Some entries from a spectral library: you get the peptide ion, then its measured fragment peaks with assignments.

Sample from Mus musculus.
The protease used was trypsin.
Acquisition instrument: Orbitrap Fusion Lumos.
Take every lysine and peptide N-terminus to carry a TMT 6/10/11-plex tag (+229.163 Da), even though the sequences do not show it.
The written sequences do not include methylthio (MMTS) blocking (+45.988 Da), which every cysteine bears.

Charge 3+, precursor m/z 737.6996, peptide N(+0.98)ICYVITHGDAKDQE
110.071,"534" [imm(H)]
120.081,"85"
136.076,"206" [imm(Y)]
178.326,"91"
195.087,"84" [int HG]
230.170,"367" [whole tag]
239.114,"120" [int TH]
248.181,"161"
273.212,"78"
345.197,"647" [b1]
376.276,"119"
458.281,"114" [b2]
564.778,"332" [y8^2]
607.278,"357" [b3]
615.302,"100" [y9^2]
646.330,"189"
689.015,"83"
689.753,"84"
697.329,"88"
716.378,"159"
732.029,"106" [parent-NH3^3]
742.346,"153" [a4]
748.404,"116" [y4]
770.341,"826" [b4]
778.150,"145"
778.401,"102"
819.440,"316" [y5]
841.415,"152" [a5]
853.436,"81"
860.411,"117"
869.409,"1000" [b5]
934.463,"248" [y6]
954.489,"90"
982.493,"379" [b6]
991.488,"987" [y7]
1065.530,"180" [b7-H2O]
1083.540,"232" [b7]
1084.543,"238" [b7 iso1]
1128.547,"305" [y8]
1229.595,"169" [y9]
Estimated confidence: firm, 99%